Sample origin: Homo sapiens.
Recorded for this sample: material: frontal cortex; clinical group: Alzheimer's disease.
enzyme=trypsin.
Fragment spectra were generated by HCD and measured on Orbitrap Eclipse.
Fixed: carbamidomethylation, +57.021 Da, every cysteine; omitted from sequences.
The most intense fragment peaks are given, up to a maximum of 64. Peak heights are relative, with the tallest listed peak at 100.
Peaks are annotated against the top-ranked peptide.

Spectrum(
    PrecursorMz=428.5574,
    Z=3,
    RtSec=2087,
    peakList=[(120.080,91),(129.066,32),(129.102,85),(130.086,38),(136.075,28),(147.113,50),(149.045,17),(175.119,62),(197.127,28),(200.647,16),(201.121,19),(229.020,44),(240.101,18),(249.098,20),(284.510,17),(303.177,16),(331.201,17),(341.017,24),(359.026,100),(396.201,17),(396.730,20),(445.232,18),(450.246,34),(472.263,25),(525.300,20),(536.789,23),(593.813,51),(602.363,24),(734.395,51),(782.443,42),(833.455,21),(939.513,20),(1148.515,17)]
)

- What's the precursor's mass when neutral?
  1282.650 Da, where the mass equals 3 times (m/z − 1.00728).

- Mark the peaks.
  175.119 [y(1)] | 303.177 [y(2)] | 450.246 [y(3)] | 734.395 [y(6)] | 833.455 [y(7)] | 129.066 [b(2)] | 240.101 [b(3)-NH3] | 120.080 [imm(F)]

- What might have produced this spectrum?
  AGQGHVGNIFQR - 99%

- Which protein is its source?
  RING finger protein 112 (RNF112, Q9ULX5), residues 326 to 337.